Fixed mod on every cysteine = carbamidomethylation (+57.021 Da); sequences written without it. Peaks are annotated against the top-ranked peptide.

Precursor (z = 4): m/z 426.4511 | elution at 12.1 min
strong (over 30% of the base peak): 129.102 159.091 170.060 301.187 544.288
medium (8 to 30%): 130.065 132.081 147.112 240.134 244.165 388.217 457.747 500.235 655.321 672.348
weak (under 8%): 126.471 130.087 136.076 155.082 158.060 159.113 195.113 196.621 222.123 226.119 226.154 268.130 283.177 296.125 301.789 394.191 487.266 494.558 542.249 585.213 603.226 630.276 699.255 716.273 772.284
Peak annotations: 147.112 [y1 +K], 244.165 [y2 +P], 301.187 [y3 +G], 487.266 [y4 +W], 544.288 [y5 +G], 672.348 [y6 +Q], 457.747 [y8^2 +NK], 630.276 [y11^2 +DDD], 129.102 [y1-18], 130.087 [y1-17], 226.154 [y2-18], 283.177 [y3-18], 655.321 [y6-17], 772.284 [b6-17], 159.091 [imm W]
Possible sequences:
  WEKDDDNKQGWGPK (confidence 99%)
Molecular formula: C75H107N21O25 | Calculated mass: 1701.7747 Da | Mass error: +0.3 ppm | Explained intensity: 50% | Bonds covered: 8 of 13 | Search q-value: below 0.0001 | Protein: Kynurenine formamidase (SMACR_06785, A0A8S8ZPL0) | Position in protein: 236-249 | Precursor neutral mass: 1701.775 Da | Order not fixed by the main ion series: W1-K3, N7-K8

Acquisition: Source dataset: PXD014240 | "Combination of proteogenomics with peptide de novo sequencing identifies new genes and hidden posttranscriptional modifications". The sample was sourced from Sordaria macrospora. Sample conditions: strain: R19027 (wild type); genotype: wild type; genome: PRJNA391581; material: mycelium; time: 7 days; medium: BMM liquid medium; method: trypsin digestion, pH 8. Digested with trypsin.